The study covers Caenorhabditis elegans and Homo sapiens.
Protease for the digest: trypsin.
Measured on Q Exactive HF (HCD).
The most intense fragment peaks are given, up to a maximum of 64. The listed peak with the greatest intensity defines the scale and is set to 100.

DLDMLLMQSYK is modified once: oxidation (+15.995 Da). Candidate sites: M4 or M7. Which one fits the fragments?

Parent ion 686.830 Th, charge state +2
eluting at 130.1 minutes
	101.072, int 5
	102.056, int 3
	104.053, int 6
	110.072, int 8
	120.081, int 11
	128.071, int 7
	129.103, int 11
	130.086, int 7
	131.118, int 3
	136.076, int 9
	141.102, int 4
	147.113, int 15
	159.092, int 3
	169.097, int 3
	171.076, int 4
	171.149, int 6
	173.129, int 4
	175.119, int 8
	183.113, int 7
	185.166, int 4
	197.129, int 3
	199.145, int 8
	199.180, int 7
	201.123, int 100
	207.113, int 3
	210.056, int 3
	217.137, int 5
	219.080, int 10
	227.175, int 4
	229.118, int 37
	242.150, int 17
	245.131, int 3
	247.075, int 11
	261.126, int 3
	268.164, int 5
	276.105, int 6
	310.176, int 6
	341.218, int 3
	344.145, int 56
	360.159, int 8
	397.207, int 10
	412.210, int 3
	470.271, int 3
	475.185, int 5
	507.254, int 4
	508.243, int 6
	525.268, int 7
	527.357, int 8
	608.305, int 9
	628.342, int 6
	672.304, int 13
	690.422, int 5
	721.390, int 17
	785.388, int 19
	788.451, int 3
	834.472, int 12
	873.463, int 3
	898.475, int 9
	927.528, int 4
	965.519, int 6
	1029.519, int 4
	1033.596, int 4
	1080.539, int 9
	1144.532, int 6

So it is M7: DLDMLLM[+15.9949]QSYK. Supporting ion data: y5 at 672.304, y6 at 785.388 and y7 at 898.475. Fit: M7, not M4.

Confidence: 99%
What each peak is: Imm-Q = 101.072; Imm-M = 104.053; y1-H2O = 129.103; y1-NH3 = 130.086; Imm-Y = 136.076; y1 = 147.113; internal LL-CO = 199.180; a2 = 201.123; internal ML-CO = 217.137; internal DM-CO = 219.080; internal LL = 227.175; b2 = 229.118; internal ML = 245.131; internal DM = 247.075; internal LM[+15.9949] = 261.126; y2 = 310.176; b3 = 344.145; internal LDM = 360.159; y3 = 397.207; b4 = 475.185; y4-H2O = 507.254; y4-NH3 = 508.243; y4 = 525.268; y5-CH4SO = 608.305; y5 = 672.304; y6-CH4SO = 721.390; y6 = 785.388; y7-CH4SO = 834.472; y7 = 898.475; y8-CH4SO = 965.519; y8 = 1029.519; y9-CH4SO = 1080.539; y9 = 1144.532
Looks chimeric with: GAIVETIYPAVIK, charge 2, m/z 687.41; its peaks: b3 = 242.150; b4 = 341.218; y5 = 527.357; y6 = 690.422; y9 = 1033.596